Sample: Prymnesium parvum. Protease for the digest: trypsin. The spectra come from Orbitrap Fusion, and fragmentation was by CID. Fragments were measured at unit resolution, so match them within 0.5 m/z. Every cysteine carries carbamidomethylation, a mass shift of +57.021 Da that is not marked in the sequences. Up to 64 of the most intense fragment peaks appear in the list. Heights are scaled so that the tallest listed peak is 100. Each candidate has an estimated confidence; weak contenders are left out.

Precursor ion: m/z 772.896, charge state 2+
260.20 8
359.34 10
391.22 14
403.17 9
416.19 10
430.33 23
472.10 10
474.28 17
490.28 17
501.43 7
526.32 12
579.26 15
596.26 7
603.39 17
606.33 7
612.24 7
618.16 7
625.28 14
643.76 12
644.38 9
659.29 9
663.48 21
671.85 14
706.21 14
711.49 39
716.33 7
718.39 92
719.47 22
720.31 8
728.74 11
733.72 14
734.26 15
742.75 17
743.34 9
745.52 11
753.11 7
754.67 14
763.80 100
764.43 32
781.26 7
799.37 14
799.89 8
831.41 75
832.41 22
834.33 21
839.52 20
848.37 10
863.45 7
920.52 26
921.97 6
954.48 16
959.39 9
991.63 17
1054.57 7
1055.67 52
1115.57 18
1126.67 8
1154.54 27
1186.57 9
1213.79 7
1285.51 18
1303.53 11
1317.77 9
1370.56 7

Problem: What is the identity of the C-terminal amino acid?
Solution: Lysine, written K.

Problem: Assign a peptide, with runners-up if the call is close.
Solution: AMESATDQPLAAVLK
How sure: 99%

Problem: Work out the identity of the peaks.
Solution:
p-H2O 2+: 763.80
y10: 1055.67
y7: 711.49
y4: 430.33
b8: 834.33
y8: 839.52
b13: 1285.51
b11: 1115.57
b5: 490.28
y9: 954.48
b7: 706.21
a4: 391.22
y13 2+: 671.85
y3: 359.34
b12: 1186.57
y2: 260.20
y11: 1126.67
y5: 501.43
y12: 1213.79

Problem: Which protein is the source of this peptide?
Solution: Dihydroxyacetone kinase (AB1Y20_020571, A0AB34JXA3), residues 502 to 516.

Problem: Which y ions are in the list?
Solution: y2, y3, y4, y5, y7, y8, y9, y10, y11, y12 and y13.